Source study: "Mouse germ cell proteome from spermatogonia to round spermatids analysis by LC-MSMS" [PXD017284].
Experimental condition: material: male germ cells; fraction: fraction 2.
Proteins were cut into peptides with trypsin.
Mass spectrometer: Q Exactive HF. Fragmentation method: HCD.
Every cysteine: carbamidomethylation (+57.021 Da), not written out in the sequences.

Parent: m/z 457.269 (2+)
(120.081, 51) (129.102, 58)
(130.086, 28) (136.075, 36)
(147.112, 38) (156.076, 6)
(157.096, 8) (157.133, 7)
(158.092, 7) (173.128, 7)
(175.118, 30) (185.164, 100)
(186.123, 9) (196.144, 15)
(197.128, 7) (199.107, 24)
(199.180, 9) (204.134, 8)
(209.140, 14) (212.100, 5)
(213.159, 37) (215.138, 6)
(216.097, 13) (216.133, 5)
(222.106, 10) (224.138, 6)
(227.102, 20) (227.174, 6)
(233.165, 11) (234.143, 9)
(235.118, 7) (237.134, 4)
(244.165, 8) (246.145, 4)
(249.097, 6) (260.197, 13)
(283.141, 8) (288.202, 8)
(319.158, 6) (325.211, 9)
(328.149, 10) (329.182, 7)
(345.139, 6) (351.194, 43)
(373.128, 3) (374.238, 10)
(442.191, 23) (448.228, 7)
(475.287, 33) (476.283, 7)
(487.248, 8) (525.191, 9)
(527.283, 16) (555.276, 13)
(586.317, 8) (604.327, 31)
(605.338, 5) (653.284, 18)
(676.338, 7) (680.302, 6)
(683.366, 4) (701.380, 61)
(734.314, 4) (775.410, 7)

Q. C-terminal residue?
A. Residue: lysine (K).

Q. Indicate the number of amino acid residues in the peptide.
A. Residues: 8.

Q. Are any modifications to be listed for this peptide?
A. No, nothing to report.

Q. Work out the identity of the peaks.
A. 147.112 (y1), 260.197 (y2), 374.238 (y3), 475.287 (y4), 604.327 (y5), 701.380 (y6), 351.194 (y6^2), 213.159 (b2), 129.102 (y1-H2O), 130.086 (y1-NH3), 586.317 (y5-H2O), 683.366 (y6-H2O), 185.164 (a2), 197.128 (internal VP), 199.107 (internal PE-CO), 216.097 (internal TN), 227.102 (internal PE), 328.149 (internal PET), 329.182 (internal TNL), 345.139 (internal ETN), 442.191 (internal PETN), 555.276 (internal PETNL)

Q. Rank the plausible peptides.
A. IVPETNLK (0.99)

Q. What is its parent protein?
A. Divergent protein kinase domain 1A (Dipk1a, Q9D6I7), residues 316 to 323.

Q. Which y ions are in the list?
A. y1, y2, y3, y4, y5 and y6.

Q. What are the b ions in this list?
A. b2.

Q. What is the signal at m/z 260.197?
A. m/z 260.197: y2, the last 2 residues (LK), charge 1+.